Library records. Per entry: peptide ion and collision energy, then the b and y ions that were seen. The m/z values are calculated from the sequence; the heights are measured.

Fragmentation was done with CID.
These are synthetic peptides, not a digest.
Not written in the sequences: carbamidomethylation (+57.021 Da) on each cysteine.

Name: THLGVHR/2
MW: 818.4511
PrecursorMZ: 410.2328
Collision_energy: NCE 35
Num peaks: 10
175.119 8 y_1
205.113 1 b_4 2+
239.114 60 b_2
312.178 6 y_2
352.198 37 b_3
359.709 25 y_6 2+
468.268 56 y_4
508.288 4 b_5
581.352 100 y_5
645.347 6 b_6

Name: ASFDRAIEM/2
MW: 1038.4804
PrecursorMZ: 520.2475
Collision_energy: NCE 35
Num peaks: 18
150.058 5 y_1
159.076 1 b_2
279.101 21 y_2
367.679 7 y_6 2+
381.201 3 b_7 2+
392.185 5 y_3
421.172 3 b_4
441.213 19 y_7 2+
445.722 36 b_8 2+
463.222 5 y_4
484.729 5 y_8 2+
577.273 5 b_5
619.323 3 y_5
648.310 9 b_6
734.350 7 y_6
761.394 100 b_7
881.419 10 y_7
890.437 51 b_8

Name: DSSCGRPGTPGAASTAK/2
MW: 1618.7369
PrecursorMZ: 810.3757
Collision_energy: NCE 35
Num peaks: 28
319.198 5 y_3
406.230 4 y_4
450.129 1 b_4
477.267 7 y_5
507.150 3 b_5
548.304 4 y_6
557.304 3 y_12 2+
572.246 4 b_12 2+
607.765 10 b_13 2+
663.252 25 b_6
665.830 2 y_14 2+
702.378 40 y_8
709.346 18 y_15 2+
737.323 4 b_16 2+
752.862 100 y_16 2+
817.326 2 b_8
860.447 2 y_10
918.373 13 b_9
957.500 26 y_11
1072.448 3 b_11
1113.601 3 y_12
1143.485 15 b_12
1170.623 2 y_13
1214.522 18 b_13
1301.554 10 b_14
1402.602 13 b_15
1417.685 1 y_15
1473.639 18 b_16

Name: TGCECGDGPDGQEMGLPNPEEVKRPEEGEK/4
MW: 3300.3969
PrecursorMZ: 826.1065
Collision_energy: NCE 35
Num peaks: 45
319.107 1 b_3
448.150 7 b_4
462.219 2 y_4
546.609 17 y_14 3+
584.304 4 y_15 3+
591.262 1 y_5
600.815 1 y_10 2+
603.311 2 y_16 3+
608.180 9 b_5
646.991 12 y_17 3+
665.202 3 b_6
688.315 3 y_6
690.005 5 y_18 3+
713.862 17 y_12 2+
732.692 4 y_19 3+
751.699 11 y_20 3+
770.884 4 y_13 2+
780.229 18 b_7
790.041 2 y_21 3+
819.410 39 y_14 2+
837.250 3 b_8
841.399 18 y_23 3+
844.416 3 y_7
875.952 13 y_15 2+
879.741 4 y_24 3+
898.749 15 y_25 3+
904.463 100 y_16 2+
947.402 3 b_26 3+
952.092 17 y_26 3+
969.983 49 y_17 2+
972.511 2 y_8
995.106 4 y_27 3+
1034.504 32 y_18 2+
1048.450 2 y_28 3+
1049.330 8 b_10
1071.579 2 y_9
1098.534 2 y_19 2+
1106.351 2 b_11
1127.044 1 y_20 2+
1234.410 3 b_12
1307.552 1 b_24 2+
1347.619 1 y_25 2+
1363.453 8 b_13
1551.515 3 b_15
1664.599 1 b_16

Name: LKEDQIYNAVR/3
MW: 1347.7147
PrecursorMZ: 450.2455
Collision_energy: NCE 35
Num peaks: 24
175.119 4 y_1
230.137 5 y_4 2+
242.186 7 b_2
243.632 2 b_4 2+
274.187 16 y_2
307.661 8 b_5 2+
311.669 46 y_5 2+
345.224 28 y_3
364.203 44 b_6 2+
368.211 14 y_6 2+
432.240 49 y_7 2+
459.267 100 y_4
486.256 6 b_4
489.754 1 y_8 2+
502.756 9 b_8 2+
538.275 6 b_9 2+
554.275 6 y_9 2+
587.809 2 b_10 2+
614.314 32 b_5
618.323 4 y_10 2+
622.331 85 y_5
727.398 38 b_6
735.415 5 y_6
890.462 3 b_7

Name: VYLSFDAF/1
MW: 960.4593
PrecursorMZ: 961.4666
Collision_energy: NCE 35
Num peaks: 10
352.150 1 y_3
376.223 8 b_3
463.255 8 b_4
499.219 3 y_4
586.251 21 y_5
610.324 14 b_5
699.335 21 y_6
725.350 39 b_6
796.388 100 b_7
862.398 3 y_7

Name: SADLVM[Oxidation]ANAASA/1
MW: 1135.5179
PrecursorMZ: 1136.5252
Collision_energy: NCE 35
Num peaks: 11
633.291 8 b_6
651.277 13 y_7
704.328 14 b_7
750.345 6 y_8
818.371 8 b_8
863.429 4 y_9
889.408 54 b_9
960.445 100 b_10
978.456 1 y_10
1047.478 69 b_11
1049.493 2 y_11